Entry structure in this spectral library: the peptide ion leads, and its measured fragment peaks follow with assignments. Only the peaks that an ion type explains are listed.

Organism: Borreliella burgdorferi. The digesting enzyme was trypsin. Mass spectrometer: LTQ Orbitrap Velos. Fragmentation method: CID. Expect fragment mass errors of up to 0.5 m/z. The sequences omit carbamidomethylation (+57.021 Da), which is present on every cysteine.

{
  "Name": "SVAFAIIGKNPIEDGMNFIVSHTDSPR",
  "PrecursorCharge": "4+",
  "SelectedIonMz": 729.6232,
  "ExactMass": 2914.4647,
  "mzs": [476.2,589.3,637.1,639.3,671.1,677.3,702.5,739.1,776.8,788.7,799.5,838.1,853.2,887.3,898.5,909.6,910.9,958.2,1001.5,1002.6,1015.2],
  "intensities": [2,5,9,29,8,13,13,20,53,33,3,25,100,24,3,4,45,12,18,7,5],
  "ion": ["b5+","b6+","y11++","y17+++","b13++","y18+++","b7+ or y12++","y20+++","y21+++","y14++","y7+","y23+++","y15++ or b24+++","b9+ or y24+++","y8+","y16++","y25+++","y17++","b10+","b10+ 13C","y18++"]
}
Confidence in the match: 0.99

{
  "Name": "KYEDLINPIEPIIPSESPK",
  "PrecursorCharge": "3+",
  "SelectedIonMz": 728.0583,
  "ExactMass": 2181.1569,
  "mzs": [484.4,487.2,543.6,548.9,599.5,608.5,644.4,645.4,654.0,657.1,710.6,713.6,757.5,758.5,762.5,763.5,770.1,870.5,871.6,876.4,877.5,967.5,968.5,1086.6,1087.6,1096.5,1097.6,1215.7,1216.6],
  "intensities": [100,13,16,14,10,77,58,16,19,6,37,31,14,8,24,9,41,6,3,38,10,93,40,18,12,45,22,31,22],
  "ion": ["y9++","b8++","b9++","y10++","b10-H2O++","b10++","y6+","y6+ 13C","y12++","b11++","y13++","b12++","y7+","y7+ 13C","b6+","b6+ 13C","b13++","y8+","y8+ 13C","b7+","b7+ 13C","y9+","y9+ 13C","b9+","b9+ 13C","y10+","y10+ 13C","b10+","b10+ 13C"]
}
Confidence in the match: 0.99

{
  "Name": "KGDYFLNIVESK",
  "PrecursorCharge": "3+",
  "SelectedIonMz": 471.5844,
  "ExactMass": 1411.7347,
  "mzs": [363.0,436.3,462.4,463.3,575.4,611.2,689.3,724.3,838.3,839.3],
  "intensities": [28,27,100,23,7,15,15,7,16,5],
  "ion": ["y3+ or b6++","a4+","y4+","y4+ 13C","y5+","b5+","y6+","b6+","b7+","b7+ 13C"]
}
Confidence in the match: 0.98

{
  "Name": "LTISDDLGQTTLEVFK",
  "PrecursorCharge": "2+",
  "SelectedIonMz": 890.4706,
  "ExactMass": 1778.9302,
  "mzs": [294.3,393.2,522.3,627.5,635.2,645.3,727.0,736.5,740.4,758.4,774.6,783.3,797.3,837.6,838.7,881.7,925.3,943.5,965.4,1005.7,1022.5,1023.5,1026.5,1044.5,1135.7,1136.7,1240.5,1250.6,1251.7,1258.6,1365.7,1366.8,1369.7,1370.8,1387.6,1452.7,1453.7,1468.7,1486.8,1487.8,1615.9,1633.8],
  "intensities": [12,14,22,14,13,6,6,24,23,9,15,18,5,39,10,60,9,14,24,7,100,35,6,6,18,8,15,23,12,7,21,5,8,5,15,30,21,20,13,6,11,5],
  "ion": ["y2+","y3+","y4+","b6-H2O+","y5+","b6+","y13++","y6+","b7-H2O+","b7+","y14-H2O++","y14++","b8-H2O+","y7+","y7+ 13C","prec-H2O++","b9-H2O+","b9+","y8+","y9-NH3+","y9+","y9+ 13C","b10-H2O+","b10+","y10+","y10+ 13C","b12-H2O+","y11+","y11+ 13C","b12+","y12+","y12+ 13C","b13-H2O+","b13-H2O+ 13C","b13+","y13+","y13+ 13C","b14-H2O+","b14+","b14+ 13C","b15-H2O+","b15+"]
}
Confidence in the match: 0.99

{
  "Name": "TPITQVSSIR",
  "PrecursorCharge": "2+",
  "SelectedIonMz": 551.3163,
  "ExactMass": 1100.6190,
  "mzs": [171.2,294.3,312.3,375.3,413.3,443.4,452.3,462.3,463.4,500.9,541.5,542.5,561.4,562.4,622.3,640.4,641.4,689.4,690.4,727.4,790.5,791.4,903.5,904.6],
  "intensities": [5,6,14,14,8,10,8,38,8,57,29,100,42,9,7,18,4,47,14,5,86,29,33,11],
  "ion": ["a2+","b3-H2O+","b3+","y3+","b4+","y8-H2O++","y8++","y4+","y4+ 13C","y9++","b5+","prec-H2O++","y5+","y5+ 13C","b6-H2O+","b6+","b6+ 13C","y6+","y6+ 13C","b7+","y7+","y7+ 13C","y8+","y8+ 13C"]
}
Confidence in the match: 0.99